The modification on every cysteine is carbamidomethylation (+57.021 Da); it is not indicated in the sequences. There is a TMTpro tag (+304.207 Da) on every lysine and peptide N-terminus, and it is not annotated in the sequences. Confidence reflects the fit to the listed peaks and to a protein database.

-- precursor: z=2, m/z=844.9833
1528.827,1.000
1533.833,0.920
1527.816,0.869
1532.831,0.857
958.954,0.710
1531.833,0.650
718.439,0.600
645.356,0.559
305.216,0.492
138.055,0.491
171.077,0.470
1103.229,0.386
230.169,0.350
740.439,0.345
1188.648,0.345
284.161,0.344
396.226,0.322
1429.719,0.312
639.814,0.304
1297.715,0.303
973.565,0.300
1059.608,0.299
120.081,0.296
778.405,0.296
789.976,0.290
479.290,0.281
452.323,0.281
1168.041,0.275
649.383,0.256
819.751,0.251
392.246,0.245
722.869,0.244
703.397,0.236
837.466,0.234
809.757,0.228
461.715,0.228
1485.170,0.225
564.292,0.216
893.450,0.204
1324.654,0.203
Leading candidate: SSGLVSNAPGVQIR [60%] / something else [40%]
Fragment assignments: 305.22 = intact tag; 740.44 = y_7; 1297.72 = y_13; 649.38 = b_4; 392.25 = b_1; 837.47 = y_8-NH3

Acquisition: Organism of origin: Homo sapiens. Proteins were digested with trypsin. Recorded with HCD fragmentation (instrument: Orbitrap Astral).